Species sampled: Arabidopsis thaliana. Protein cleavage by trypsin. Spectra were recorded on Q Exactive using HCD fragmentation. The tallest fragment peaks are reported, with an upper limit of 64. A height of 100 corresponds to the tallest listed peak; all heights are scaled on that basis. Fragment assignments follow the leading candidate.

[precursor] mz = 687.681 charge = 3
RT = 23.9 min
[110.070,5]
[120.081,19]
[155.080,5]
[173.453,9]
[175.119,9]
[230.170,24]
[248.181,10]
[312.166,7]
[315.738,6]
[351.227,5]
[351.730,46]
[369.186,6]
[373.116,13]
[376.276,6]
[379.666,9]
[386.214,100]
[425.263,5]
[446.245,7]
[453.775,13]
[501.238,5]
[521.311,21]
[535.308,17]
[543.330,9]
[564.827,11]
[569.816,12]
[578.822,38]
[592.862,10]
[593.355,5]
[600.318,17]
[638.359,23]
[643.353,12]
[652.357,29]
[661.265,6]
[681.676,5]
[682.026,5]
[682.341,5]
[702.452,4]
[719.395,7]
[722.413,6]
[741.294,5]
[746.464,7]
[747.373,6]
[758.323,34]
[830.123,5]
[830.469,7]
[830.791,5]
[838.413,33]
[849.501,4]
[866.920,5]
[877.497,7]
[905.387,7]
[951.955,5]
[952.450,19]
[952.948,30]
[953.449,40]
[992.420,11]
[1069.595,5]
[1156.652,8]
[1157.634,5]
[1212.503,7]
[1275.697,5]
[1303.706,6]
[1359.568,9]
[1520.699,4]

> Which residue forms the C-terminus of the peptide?
Arginine (R)

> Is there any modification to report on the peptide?
Yes. Modification(s): a TMT 6/10/11-plex tag on the N-terminus, a TMT 6/10/11-plex tag on K1 and carbamidomethylation on C9.

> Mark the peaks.
y1 +R: 175.119
y4 +GPG: 386.214
y5 +D: 501.238
y6 +C(cam): 661.265
y7 +P: 758.323
y7++: 379.666
y8 +F: 905.387
y9 +S: 992.420
y11 +GY: 1212.503
y12 +F: 1359.568
b2 +(tmt)-K(tmt)D: 702.452
b2++: 351.730
b3++ +F: 425.263
b4++ +G: 453.775
b5 +Y: 1069.595
b5++: 535.308
b6 +S: 1156.652
b6++: 578.822
b7 +F: 1303.706
b7++: 652.357
b10++ +PC(cam)D: 838.413
b11++ +G: 866.920
y3-NH3: 312.166
y4-NH3: 369.186
y7-NH3: 741.294
b6-H2O++: 569.816
b7-H2O++: 643.353
precursor-H2O+++: 681.676
internal-GP: 155.080
internal-PC(cam)D: 373.116
F immonium: 120.081
tag ion: 230.170

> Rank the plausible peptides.
1. (tmt)-K(tmt)DFGYSFPC(cam)DGPGR (99%)